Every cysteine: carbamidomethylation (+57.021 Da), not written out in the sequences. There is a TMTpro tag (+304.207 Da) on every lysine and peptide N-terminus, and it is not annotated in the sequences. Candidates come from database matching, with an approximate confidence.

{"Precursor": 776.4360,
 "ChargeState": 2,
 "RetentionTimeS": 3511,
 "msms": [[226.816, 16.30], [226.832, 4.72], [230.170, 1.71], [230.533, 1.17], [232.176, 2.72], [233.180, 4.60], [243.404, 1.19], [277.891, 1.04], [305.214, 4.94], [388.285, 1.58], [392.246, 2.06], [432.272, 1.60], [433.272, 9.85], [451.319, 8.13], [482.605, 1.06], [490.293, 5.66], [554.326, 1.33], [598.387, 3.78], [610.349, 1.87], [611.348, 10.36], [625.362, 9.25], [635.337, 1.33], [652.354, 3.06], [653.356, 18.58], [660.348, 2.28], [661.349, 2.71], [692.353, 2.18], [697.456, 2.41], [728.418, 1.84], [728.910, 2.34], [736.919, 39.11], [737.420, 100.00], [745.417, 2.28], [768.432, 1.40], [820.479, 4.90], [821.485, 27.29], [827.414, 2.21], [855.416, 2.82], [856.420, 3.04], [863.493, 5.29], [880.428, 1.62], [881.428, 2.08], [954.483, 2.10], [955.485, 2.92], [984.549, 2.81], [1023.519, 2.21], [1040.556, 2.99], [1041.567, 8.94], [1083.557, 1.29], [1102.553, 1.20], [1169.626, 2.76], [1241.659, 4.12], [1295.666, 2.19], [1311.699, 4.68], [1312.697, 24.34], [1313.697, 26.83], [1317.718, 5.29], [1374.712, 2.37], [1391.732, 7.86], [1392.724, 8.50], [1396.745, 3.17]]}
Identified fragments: 305.214 = whole tag; 392.246 = b1; 451.319 = y1; 598.387 = y2; 635.337 = b3; 692.353 = b4; 697.456 = y3; 855.416 = b5; 856.420 = b5 isotope; 954.483 = b6
Peptide call: SENGYVFK
Confidence in the match: high
Mods: only the fixed ones
Theoretical neutral mass: 1550.8590 Da
Matched intensity: 7%
Bond coverage: 6 of 7
Organism: Bdellovibrio bacteriovorus
Measured neutral mass: 1550.857 Da

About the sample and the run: Sample from Bdellovibrio bacteriovorus HD100. Conditions of this sample: strain: HD100 and K-12 MG1655; material: cell pellet; genotype: wild type; medium: Ca/HEPES buffer. The protease here was trypsin. The instrument used was Orbitrap Fusion Lumos.